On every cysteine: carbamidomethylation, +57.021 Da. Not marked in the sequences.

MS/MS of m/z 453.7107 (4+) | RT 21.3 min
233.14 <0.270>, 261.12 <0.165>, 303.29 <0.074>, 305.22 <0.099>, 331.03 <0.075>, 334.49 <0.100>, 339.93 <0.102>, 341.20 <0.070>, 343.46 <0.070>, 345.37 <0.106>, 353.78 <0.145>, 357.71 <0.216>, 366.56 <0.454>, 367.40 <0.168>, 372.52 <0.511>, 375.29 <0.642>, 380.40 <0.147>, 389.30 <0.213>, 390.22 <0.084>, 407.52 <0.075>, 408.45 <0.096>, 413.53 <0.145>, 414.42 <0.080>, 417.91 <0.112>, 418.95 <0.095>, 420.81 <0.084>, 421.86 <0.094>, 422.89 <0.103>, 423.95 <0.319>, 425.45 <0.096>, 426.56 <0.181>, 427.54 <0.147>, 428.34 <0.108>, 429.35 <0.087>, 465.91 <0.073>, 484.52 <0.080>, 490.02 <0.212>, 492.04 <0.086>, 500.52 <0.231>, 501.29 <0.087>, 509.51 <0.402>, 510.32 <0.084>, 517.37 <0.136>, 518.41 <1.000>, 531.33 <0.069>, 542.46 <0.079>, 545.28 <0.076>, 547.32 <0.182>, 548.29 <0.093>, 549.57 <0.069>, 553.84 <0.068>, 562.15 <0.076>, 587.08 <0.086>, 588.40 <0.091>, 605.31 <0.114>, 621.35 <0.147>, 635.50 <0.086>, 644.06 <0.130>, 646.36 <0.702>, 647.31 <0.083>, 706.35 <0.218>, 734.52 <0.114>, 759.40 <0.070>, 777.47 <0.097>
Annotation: no ion series assigned
Likeliest peptide: unassigned
Precursor neutral mass: 1810.814 Da

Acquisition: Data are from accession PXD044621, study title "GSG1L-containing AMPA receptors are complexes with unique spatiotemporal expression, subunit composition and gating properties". The sample is from Rattus norvegicus. Conditions of this sample: material: brain membranes; extract: affinity purified protein complexes, in-gel tryptic digest. The protease here was trypsin. Mass spectrometer: LTQ Orbitrap Elite. Fragment m/z values are accurate only to about 0.5.